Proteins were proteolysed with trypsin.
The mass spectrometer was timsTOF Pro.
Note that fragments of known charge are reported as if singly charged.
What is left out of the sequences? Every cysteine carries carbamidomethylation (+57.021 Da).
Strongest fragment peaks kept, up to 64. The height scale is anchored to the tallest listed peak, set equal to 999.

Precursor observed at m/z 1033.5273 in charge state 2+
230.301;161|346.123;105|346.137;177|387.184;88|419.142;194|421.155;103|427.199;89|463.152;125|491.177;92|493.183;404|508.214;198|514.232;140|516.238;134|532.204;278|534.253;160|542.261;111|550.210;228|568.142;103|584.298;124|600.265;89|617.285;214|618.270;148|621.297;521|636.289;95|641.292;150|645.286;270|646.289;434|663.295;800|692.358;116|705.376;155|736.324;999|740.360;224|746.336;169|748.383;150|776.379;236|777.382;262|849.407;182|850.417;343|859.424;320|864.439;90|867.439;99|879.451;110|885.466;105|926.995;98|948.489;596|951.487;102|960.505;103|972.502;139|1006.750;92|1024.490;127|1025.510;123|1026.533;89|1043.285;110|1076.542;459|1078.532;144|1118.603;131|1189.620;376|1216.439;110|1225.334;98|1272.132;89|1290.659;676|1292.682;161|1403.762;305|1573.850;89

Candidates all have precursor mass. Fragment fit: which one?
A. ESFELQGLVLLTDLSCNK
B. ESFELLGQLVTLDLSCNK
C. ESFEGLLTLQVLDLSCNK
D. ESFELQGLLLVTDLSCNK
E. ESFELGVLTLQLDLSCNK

C fits best. In terms of matched b and y ions, the counts are 5 for A, 8 for B, 14 for C, 5 for D and 8 for E.

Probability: 0.99
Fragment annotation: 346.137: b3-H2O | 493.183: b4 | 508.214: y4 | 532.204: b5-H2O | 550.210: b5 | 621.297: y5 | 645.286: b6-H2O | 663.295: b6 | 736.324: y6 | 748.383: a7 | 776.379: b7 | 849.407: y7 | 859.424: b8-H2O | 948.489: y8 | 972.502: b9-H2O | 1076.542: y9 | 1189.620: y10 | 1290.659: y11 | 1403.762: y12 | 1573.850: y14